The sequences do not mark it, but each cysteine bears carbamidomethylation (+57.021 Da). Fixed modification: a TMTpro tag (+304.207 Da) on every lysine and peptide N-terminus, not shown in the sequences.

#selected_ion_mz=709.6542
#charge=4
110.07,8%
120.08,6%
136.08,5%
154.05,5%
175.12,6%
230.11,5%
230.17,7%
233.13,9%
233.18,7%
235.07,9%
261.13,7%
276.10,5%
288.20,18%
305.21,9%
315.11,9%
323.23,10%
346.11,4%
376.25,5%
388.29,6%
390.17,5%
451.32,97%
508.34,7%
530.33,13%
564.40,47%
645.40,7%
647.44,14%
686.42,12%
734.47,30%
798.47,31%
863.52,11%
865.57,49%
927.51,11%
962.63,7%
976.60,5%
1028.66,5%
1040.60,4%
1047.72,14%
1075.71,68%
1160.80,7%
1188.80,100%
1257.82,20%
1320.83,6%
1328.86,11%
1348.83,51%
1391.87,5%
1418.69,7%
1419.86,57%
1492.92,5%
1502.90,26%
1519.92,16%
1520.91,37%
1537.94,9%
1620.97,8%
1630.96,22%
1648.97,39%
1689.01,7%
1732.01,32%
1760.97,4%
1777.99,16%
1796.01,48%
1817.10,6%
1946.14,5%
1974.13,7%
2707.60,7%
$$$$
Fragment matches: b6 at 1188.80, y1 at 451.32, b5 at 1075.71, b8 at 1419.86, b7 at 1348.83, b3 at 865.57, b11 at 1796.01, y2 at 564.40, b10 at 1648.97, b9 at 1520.91, b11-CH4SO at 1732.01, y4 at 798.47, y4-CH4SO at 734.47, b9-H2O at 1502.90, b10-H2O at 1630.96, b11-H2O at 1777.99, y3-CH4SO at 647.44, a5 at 1047.72, y5 at 927.51, y5-CH4SO at 863.52, internal M(ox)L-CO at 233.13, intact tag at 305.21, internal SM(ox) at 235.07, a10 at 1620.97, b13-CH4SO at 1974.13, b4 at 962.63, a6 at 1160.80, internal M(ox)L at 261.13, a7 at 1320.83, b1 at 376.25, a8 at 1391.87, y6-CH4SO at 976.60, internal M(ox)LE at 390.17, internal TQ at 230.11, a9 at 1492.92, internal QM(ox) at 276.10, y6 at 1040.60
Sequences that fit:
1. AGKPIICATQM(ox)LESM(ox)IK, secure, 99%
Modified residues: oxidation on M11 and oxidation on M15
Elemental formula: C105[13C]21H218N24[15N]6O35S3
Calculated monoisotopic mass: 2834.5890 Da
Error: -0.4 ppm
Matched intensity: 80%
Backbone bonds with an ion: 14 of 16
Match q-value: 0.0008
Source protein: Pyruvate kinase (PKM, A0A9F2Q4F9)
Taxon: Python bivittatus
Precursor neutral mass: 2834.588 Da
Order not fixed by the main ion series: G2-K3, S14-M15

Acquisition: The sample comes from Python bivittatus. Sample details: material: heart ventricle tissue; mixed: pooled feeding timepoints (TMT multiplex). Enzyme used for proteolysis: trypsin. The mass spectrometer used for acquisition was Q Exactive HF-X. Peaks come from MaxQuant's processed lists, in which most multiply charged fragments are given as 1+.